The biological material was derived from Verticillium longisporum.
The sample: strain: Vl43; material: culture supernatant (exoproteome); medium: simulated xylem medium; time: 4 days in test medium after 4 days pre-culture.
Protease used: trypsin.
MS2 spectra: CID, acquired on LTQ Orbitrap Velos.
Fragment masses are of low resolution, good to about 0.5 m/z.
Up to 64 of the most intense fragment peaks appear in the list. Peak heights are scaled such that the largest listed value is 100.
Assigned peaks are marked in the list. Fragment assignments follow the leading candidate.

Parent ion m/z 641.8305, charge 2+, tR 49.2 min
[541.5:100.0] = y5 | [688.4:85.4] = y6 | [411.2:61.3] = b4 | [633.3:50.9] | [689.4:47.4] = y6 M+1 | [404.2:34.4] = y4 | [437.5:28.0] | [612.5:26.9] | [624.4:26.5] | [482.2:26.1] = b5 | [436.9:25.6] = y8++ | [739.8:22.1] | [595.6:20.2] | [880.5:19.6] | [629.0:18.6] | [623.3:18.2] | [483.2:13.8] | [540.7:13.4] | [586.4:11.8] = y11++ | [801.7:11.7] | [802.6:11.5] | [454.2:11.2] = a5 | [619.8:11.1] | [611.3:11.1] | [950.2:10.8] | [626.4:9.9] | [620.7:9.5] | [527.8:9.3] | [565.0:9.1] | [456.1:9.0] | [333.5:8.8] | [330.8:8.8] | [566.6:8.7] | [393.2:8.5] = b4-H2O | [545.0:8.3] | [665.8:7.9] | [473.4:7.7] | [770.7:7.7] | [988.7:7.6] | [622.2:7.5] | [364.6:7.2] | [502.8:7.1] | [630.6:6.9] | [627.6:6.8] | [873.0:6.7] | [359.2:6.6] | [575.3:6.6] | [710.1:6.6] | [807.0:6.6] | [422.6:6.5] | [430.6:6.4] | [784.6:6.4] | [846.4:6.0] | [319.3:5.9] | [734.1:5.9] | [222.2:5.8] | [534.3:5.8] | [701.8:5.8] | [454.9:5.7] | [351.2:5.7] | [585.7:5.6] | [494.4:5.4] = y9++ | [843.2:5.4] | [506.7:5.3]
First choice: (-17.03)-QLADALFHAGTR
Probability: 99%
Mods: cyclisation to pyroglutamate on the N-terminus
Formula: C57H87N17O17
Theoretical neutral mass: 1281.6466 Da
Precursor error: -0.1 ppm
Share of listed intensity explained: 42%
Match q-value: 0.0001
Measured neutral mass: 1281.646 Da
Order not fixed by the main ion series: L2-A3, A9-R12